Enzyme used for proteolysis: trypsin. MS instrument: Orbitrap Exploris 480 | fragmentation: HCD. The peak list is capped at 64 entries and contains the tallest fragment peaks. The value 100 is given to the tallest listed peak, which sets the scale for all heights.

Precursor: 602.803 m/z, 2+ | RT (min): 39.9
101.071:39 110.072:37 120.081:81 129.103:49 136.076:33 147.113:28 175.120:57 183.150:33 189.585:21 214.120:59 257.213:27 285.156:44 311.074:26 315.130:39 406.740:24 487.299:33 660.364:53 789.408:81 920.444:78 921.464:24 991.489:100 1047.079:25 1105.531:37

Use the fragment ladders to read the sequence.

Precursor at m/z 602.803 and 2+, hence neutral mass 1203.591 Da.

y series | from C-terminus | start H2O + H+ (19.018):
y1 175.120: +156.102 = R
y? 660.364: +485.244 = a stretch that the mass alone does not identify
y? 789.408: +129.044 = E
y? 920.444: +131.036 = M
y? 991.489: +71.045 = A
y? 1105.531: +114.042 = N
How far from the last y ion to MH+? 99.07 = V

Beginning at a proton (1.007), read the b ions from the N-terminus:
b2 214.120: +213.113 = a gap (could be G + R, or N + V, in either order)
b3 285.156: +71.036 = A

The steps fix VNAME[485.244]R, where a mass stands for residues that they leave open.

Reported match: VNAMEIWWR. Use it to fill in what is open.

IWW accounts for the 485.244 gap (calc. 485.243).
Peptide mass: 1203.586 Da (calculated).

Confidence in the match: 99%
Marked peaks: y1+ at 175.120 | y4+ at 660.364 | y5+ at 789.408 | y6+ at 920.444 | y7+ at 991.489 | y8+ at 1105.531 | b2+ at 214.120 | b3+ at 285.156